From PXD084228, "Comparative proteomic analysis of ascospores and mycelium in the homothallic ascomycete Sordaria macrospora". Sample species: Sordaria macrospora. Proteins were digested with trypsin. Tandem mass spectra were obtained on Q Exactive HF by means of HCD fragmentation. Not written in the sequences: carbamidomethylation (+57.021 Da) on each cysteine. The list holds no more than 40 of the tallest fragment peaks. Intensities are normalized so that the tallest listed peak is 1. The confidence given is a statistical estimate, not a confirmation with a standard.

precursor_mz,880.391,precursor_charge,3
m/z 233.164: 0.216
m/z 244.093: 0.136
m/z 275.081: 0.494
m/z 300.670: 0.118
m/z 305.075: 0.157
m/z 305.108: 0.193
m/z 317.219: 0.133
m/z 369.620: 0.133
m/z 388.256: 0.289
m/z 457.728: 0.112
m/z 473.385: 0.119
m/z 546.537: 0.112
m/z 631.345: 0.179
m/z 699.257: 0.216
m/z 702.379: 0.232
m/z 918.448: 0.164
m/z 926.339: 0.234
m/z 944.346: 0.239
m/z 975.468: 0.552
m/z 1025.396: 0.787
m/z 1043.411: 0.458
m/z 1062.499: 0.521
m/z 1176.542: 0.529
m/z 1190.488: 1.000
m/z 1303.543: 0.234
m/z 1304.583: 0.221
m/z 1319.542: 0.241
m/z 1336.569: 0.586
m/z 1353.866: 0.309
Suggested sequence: (carb)-ASGGMHDASSVFICNSGSEANEAGIK [80%]
Precursor neutral mass: 2638.151 Da
What each peak is: y3 317.219; y4 388.256; y6 631.345; y7 702.379; y9 918.448; y10 975.468; y11 1062.499; y12 1176.542; y13 1336.569; b7 699.257; b10 944.346; b11 1043.411; b12 1190.488; y13-NH3 1319.542; b10-H2O 926.339; b11-H2O 1025.396; int(NE) 244.093; int(CN) 275.081